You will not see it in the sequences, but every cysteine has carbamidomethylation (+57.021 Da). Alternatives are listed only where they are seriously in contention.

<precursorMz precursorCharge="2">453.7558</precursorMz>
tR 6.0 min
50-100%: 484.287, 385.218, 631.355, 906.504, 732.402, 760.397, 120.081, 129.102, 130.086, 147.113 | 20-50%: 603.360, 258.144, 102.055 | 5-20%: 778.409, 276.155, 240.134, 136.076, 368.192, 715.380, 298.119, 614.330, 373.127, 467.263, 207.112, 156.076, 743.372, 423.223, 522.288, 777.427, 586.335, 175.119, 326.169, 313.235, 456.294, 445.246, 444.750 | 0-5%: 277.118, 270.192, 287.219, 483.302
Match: RLDVFEK (0.99)
Modified residues: none; Formula: C41H67N11O12; Precursor error: -0.0 ppm; Matched intensity: 88%; Cleavages seen: 5 of 6; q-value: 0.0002; Residues the ladder does not order: R1-L2
Explained peaks: 102.06 imm E, 120.08 imm F, 129.10 y1-H2O, 130.09 y1-NH3, 147.11 y1, 258.14 y2-H2O, 270.19 b2, 276.16 y2, 277.12 int(FE), 368.19 b3-NH3, 385.22 b3, 423.22 y3, 444.75 precursor-H2O²⁺, 445.25 precursor-NH3²⁺, 456.29 a4, 467.26 b4-NH3, 484.29 b4, 522.29 y4, 603.36 a5, 614.33 b5-NH3, 631.36 b5, 732.40 a6, 743.37 b6-NH3, 760.40 b6, 906.50 precursor

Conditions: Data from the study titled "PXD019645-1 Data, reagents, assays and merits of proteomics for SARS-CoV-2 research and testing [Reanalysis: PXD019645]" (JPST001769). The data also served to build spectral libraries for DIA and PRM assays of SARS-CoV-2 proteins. The proteins had been digested by trypsin. Measured on Orbitrap Fusion Lumos.